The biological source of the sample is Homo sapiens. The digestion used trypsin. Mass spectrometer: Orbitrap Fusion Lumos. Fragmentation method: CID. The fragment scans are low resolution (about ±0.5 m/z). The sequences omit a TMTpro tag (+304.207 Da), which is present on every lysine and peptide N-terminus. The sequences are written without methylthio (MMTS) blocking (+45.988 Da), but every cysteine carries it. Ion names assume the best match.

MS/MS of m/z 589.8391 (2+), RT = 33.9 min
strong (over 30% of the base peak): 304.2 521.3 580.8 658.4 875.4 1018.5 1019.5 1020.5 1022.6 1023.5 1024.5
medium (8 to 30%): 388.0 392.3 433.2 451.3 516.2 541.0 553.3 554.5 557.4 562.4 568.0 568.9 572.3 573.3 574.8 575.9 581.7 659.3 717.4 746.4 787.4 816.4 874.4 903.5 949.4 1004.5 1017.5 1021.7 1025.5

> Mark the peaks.
y(6) 658.4 | y(7) 787.4 | b(1) 392.3 | b(2) 521.3 | b(4) 717.4 | b(5) 816.4 | b(6) 903.5 | b(7) 1004.5 | precursor-H2O²⁺ 580.8 | y(6)+i 659.3

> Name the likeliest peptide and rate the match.
SEPVVSTR (99%)

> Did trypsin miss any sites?
None were missed.

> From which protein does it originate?
Protein FAM114A2 (FAM114A2, Q9NRY5), residues 43 to 50.